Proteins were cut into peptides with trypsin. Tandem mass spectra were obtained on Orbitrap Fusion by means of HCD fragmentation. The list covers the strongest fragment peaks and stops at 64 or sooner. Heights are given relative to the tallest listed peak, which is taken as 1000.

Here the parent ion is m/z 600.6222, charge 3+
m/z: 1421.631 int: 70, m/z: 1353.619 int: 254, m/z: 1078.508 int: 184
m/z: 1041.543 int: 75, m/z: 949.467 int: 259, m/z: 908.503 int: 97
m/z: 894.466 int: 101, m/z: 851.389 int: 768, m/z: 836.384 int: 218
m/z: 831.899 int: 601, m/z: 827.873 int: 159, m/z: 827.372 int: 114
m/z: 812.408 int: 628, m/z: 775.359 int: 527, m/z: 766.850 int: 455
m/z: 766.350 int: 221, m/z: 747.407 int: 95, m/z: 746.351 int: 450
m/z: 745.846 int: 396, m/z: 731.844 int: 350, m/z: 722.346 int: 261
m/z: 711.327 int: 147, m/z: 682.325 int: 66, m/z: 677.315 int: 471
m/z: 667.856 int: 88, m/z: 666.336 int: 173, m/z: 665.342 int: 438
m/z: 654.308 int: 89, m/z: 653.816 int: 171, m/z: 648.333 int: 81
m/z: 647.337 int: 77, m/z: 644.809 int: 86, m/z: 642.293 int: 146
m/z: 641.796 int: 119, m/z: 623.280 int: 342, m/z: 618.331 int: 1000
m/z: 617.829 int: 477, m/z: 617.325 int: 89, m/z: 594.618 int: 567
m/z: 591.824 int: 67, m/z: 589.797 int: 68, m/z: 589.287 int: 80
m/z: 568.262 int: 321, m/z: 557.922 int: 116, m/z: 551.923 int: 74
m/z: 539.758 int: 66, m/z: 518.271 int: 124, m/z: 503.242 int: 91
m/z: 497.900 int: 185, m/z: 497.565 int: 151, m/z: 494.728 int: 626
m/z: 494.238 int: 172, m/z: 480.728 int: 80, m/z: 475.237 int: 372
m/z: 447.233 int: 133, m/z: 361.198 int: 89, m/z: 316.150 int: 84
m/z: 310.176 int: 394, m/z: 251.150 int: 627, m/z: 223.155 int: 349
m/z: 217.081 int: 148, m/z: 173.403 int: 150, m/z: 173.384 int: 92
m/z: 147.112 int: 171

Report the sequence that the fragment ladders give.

A neutral mass of 1798.845 Da follows from the precursor at m/z 600.6222 with charge 3+.

y ladder as read from the C-terminus, with water plus a proton (19.018) as the base:
y1 147.112: +128.094 = K
y2 310.176: +163.064 = Y
y3 447.233: +137.057 = H
y4 518.271: +71.038 = A
y5 665.342: +147.071 = F
y6 812.408: +147.066 = F
y7 949.467: +137.059 = H
y8 1078.508: +129.041 = E
Between the last y ion and the whole peptide (MH+): 721.34 = an open gap

The b series is read from the N-terminus and starts from a proton (1.007):
b2 251.150: +250.143 = possibly H + L/I
b4 494.238: +243.088 = possibly D + Q, or E + N, or G + W
b5 623.280: +129.042 = E
b6 722.346: +99.066 = V
b7 851.389: +129.043 = E
b? 1353.619: +502.230 = an open gap
How far from the last b ion to MH+ minus water? 428.22 = an open gap

From these steps alone: <250.143><243.088>EVEHFFAHYK.

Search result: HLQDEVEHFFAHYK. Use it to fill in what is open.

The gap of 250.143 is HL, calculated 250.143.
The gap of 243.088 is QD, calculated 243.086.
The peptide's calculated mass is 1798.843 Da.

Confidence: 99%
Marked peaks: 147.112 (y(1)); 310.176 (y(2)); 447.233 (y(3)); 518.271 (y(4)); 665.342 (y(5)); 812.408 (y(6)); 949.467 (y(7)); 475.237 (y(7)^2+); 1078.508 (y(8)); 539.758 (y(8)^2+); 589.287 (y(9)^2+); 653.816 (y(10)^2+); 711.327 (y(11)^2+); 775.359 (y(12)^2+); 831.899 (y(13)^2+); 251.150 (b(2)); 494.238 (b(4)); 623.280 (b(5)); 722.346 (b(6)); 851.389 (b(7)); 494.728 (b(8)^2+); 568.262 (b(9)^2+); 641.796 (b(10)^2+); 1353.619 (b(11)); 677.315 (b(11)^2+); 745.846 (b(12)^2+); 827.372 (b(13)^2+); 644.809 (y(10)-H2O^2+); 766.350 (y(12)-H2O^2+); 766.850 (y(12)-NH3^2+); 361.198 (b(3)-H2O); 223.155 (a(2)); 594.618 (precursor-H2O^3+); 503.242 (internal HFFA); 642.293 (b(10)^2+ iso1); 746.351 (b(12)^2+ iso1); 827.873 (b(13)^2+ iso1)